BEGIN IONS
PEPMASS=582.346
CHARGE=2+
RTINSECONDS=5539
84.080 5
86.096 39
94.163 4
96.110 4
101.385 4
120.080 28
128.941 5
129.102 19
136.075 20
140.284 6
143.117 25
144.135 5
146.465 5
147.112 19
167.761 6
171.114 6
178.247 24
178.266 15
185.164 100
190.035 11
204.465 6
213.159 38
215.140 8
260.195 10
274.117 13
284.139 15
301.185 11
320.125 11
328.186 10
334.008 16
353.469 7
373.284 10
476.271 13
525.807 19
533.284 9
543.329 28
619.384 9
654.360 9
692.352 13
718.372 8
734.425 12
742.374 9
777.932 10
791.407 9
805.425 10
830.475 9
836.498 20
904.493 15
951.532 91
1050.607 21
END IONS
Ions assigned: y1 +K 147.11, y2 +L 260.20, y3 +L 373.28, y7 836.50, y8 +D 951.53, y8(2+) 476.27, y9 +V 1050.61, y9(2+) 525.81, b2 +IV 213.16, b3 +D 328.19, b7 791.41, b8 +L 904.49, y1-H2O 129.10, a2 185.16, internal DGF 320.13, Imm-K-NH3 84.08, Imm-L/I 86.10, Imm-F 120.08
Potential peptides:
1. IVDGFMKLLK	almost certain
Mods: none | Calculated mass: 1162.6784 Da | Bond coverage: 6 of 9 | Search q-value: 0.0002 | Order taken from the database: G4-K7

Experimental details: Sample conditions: organism: Saccharomyces cerevisiae. Cleaved with trypsin. Fragment ions were generated by HCD.